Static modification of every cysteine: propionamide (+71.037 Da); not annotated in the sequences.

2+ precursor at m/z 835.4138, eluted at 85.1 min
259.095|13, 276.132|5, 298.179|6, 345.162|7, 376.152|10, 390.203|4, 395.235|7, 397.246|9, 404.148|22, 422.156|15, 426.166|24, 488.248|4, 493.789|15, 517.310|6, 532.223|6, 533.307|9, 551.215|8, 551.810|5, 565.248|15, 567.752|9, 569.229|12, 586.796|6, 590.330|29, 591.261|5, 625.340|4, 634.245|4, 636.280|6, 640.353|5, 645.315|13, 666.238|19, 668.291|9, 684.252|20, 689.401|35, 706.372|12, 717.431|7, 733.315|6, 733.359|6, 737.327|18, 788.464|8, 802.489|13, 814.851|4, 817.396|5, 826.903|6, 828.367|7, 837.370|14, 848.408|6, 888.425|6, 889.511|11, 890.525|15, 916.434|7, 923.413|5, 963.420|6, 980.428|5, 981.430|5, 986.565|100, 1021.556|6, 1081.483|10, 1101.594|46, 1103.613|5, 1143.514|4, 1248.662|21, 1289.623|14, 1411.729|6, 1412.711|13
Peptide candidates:
#1 EEYFDPSIVGWTVK | firm, 99%
Precursor mass error: +5.7 ppm | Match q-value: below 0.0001 | Organism: Homo sapiens
Fragment assignments: y9+ = 986.57, y10+ = 1101.59, y6+ = 689.40, y5+ = 590.33, int. YFD = 426.17, b3-H2O+ = 404.15, y11+ = 1248.66, b5+ = 684.25, b5-H2O+ = 666.24, b3+ = 422.16, y9++ = 493.79, b2+ = 259.10, y7+ = 802.49, b4+ = 569.23, y12++ = 706.37, y8+ = 889.51, int. PSIV = 397.25, y4+ = 533.31, b4-H2O+ = 551.22, y12+ = 1411.73, precursor-NH3++ = 826.90, int. PSI = 298.18, b8-H2O+ = 963.42, b8+ = 981.43

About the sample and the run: Sample species: Homo sapiens. Conditions of this sample: material: cerebral cortex; clinical group: chronic traumatic encephalopathy; extract: sarkosyl-insoluble fraction. Proteolytic enzyme: trypsin. The instrument used was timsTOF Pro.